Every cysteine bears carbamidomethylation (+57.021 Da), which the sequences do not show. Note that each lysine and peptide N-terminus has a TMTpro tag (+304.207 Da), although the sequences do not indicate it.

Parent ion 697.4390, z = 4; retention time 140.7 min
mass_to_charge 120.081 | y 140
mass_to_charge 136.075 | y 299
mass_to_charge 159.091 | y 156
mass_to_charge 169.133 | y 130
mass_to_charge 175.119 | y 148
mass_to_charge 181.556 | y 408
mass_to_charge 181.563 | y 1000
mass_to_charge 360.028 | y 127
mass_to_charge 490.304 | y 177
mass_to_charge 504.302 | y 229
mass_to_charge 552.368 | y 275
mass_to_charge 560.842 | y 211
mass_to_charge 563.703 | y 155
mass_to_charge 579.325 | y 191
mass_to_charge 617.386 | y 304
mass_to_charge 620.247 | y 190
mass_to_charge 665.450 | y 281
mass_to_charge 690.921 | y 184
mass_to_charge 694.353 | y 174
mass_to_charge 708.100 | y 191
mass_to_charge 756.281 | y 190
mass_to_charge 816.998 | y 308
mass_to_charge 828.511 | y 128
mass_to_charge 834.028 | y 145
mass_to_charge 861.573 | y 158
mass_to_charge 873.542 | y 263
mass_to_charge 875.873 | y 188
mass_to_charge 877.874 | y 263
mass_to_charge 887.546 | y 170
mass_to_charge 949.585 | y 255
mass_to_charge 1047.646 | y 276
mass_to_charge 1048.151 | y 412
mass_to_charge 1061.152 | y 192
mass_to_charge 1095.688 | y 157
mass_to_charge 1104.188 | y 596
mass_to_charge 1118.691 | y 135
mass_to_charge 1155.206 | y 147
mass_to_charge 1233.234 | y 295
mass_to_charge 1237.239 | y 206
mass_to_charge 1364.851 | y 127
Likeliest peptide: RALAQYLLFLRLYPVLTK (prob. 0.90)
Mods: only the fixed ones; Chemical formula: C122[13C]14H222N28[15N]4O29; Backbone bonds with an ion: 7 of 17; Residues whose order the peaks leave open: R1-Y6, L10-Y13, P14-V15, T17-K18
Explained peaks: y2+ 552.368 | y3+ 665.450 | y5+ 861.573 | y11++ 834.028 | b6++ 504.302 | b7++ 560.842 | b8++ 617.386 | b9++ 690.921 | b15+++ 708.100 | y17-NH3++ 1155.206 | b11-NH3++ 816.998 | b12-NH3++ 873.542 | F immonium 120.081 | Y immonium 136.075

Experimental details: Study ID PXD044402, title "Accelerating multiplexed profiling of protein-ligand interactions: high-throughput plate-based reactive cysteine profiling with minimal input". Sample organism: Homo sapiens. Experimental condition: strain: HEK293T; material: cell lysate; extract: DBIA-labelled cysteine peptides, streptavidin enrichment. Enzyme: trypsin. Precursors were fragmented using HCD; instrument: Orbitrap Eclipse.